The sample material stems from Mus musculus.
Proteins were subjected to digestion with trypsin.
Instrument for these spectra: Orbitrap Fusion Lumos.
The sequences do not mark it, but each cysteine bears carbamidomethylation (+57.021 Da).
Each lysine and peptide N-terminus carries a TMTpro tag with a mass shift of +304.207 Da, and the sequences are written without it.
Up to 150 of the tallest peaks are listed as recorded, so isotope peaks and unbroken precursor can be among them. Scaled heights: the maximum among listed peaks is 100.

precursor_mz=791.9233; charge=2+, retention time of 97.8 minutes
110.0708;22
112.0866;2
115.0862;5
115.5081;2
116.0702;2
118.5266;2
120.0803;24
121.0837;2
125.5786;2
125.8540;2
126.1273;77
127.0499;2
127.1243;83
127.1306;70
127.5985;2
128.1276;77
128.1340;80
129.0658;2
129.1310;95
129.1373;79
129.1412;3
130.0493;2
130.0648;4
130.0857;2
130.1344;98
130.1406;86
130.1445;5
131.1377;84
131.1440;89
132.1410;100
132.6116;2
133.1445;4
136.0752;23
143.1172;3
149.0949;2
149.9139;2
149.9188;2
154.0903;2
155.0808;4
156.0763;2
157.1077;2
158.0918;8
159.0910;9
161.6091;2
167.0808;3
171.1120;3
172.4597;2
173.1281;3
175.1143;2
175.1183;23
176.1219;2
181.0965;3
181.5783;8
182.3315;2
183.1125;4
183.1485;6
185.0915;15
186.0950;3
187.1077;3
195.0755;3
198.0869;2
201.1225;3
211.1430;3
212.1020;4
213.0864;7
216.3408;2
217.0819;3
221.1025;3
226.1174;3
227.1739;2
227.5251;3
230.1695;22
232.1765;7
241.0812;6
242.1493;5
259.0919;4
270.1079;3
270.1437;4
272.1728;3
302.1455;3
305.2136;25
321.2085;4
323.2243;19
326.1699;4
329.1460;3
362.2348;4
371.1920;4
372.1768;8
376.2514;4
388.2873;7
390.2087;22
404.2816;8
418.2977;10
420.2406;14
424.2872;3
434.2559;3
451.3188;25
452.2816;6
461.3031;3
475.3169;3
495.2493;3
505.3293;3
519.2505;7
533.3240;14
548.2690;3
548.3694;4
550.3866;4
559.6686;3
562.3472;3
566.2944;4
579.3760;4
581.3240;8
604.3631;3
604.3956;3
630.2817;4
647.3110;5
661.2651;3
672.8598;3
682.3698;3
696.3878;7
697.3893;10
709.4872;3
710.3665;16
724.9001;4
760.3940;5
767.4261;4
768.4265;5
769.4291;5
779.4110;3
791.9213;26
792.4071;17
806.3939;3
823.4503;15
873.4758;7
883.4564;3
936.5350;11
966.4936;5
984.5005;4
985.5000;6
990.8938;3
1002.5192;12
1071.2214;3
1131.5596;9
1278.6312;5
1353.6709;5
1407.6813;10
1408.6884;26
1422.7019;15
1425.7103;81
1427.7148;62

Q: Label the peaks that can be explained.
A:
y1: 175.1183
y4: 390.2087
y5: 519.2505
y6: 647.3110
y7: 760.3940
y8: 873.4758
y9: 1002.5192
y10: 1131.5596
b1: 452.2816
b2: 581.3240
b3: 710.3665
b4: 823.4503
b5: 936.5350
y1-H2O: 157.1077
y1-NH3: 158.0918
y3-NH3: 302.1455
y6-NH3: 630.2817
y9-H2O: 984.5005
y9-NH3: 985.5000
a1: 424.2872
a3: 682.3698
parent^2+: 791.9213
internal QEA: 329.1460
internal LQE: 371.1920
internal EEI: 372.1768
imm(R-NH3): 112.0866
imm(F): 120.0803
whole tag: 305.2136
reporter: 126.1273
reporter: 127.1243
reporter: 127.1306
reporter: 128.1276
reporter: 128.1340
reporter: 129.1310
reporter: 129.1373
reporter: 129.1412
reporter: 130.1344
reporter: 130.1406
reporter: 130.1445
reporter: 131.1377
reporter: 131.1440
reporter: 132.1410
reporter: 133.1445
imm(F) M+1: 121.0837
y1 M+1: 176.1219

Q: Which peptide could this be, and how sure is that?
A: FEEILQEAGSR
ID confidence: 99%

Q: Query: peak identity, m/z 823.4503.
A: The signal at m/z 823.4503 is annotated b4: the first 4 residues (FEEI), charge 1+.

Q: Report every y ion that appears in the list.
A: y1, y4, y5, y6, y7, y8, y9 and y10.